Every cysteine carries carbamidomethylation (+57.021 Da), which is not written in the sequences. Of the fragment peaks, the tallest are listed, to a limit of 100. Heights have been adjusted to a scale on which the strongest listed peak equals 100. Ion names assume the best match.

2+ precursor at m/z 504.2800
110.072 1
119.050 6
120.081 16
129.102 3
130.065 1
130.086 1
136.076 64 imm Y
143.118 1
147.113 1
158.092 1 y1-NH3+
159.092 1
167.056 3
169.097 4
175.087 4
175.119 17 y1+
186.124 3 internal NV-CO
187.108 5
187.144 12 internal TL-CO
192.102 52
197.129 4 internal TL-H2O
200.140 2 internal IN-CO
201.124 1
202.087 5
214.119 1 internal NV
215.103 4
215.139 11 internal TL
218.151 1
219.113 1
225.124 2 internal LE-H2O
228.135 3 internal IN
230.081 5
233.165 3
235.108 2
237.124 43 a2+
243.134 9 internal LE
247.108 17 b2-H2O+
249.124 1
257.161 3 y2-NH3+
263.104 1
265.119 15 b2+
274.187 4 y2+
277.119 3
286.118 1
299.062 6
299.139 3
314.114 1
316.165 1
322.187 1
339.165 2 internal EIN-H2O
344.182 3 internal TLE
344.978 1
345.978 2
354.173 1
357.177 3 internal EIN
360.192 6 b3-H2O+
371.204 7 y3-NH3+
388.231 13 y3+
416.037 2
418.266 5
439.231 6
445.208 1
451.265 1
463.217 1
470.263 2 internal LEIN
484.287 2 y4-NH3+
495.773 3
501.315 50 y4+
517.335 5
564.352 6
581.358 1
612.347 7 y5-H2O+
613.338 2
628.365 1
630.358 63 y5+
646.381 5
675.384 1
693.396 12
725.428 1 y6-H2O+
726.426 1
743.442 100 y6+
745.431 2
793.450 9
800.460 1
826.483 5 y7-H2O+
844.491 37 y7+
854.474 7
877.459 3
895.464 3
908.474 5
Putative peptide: YTLEINVR
Certainty: confident, 99%
Runners-up: none in contention
Molecular formula: C45H74N12O14
Calculated monoisotopic mass: 1006.5447 Da
Precursor mass error: +0.7 ppm
Intensity explained: 69%
Protein's organism: Homo sapiens
Measured neutral mass: 1006.545 Da
Order taken from the database: none

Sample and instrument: The sample was prepared from Homo sapiens. Enzyme: trypsin. Fragmentation was done with HCD.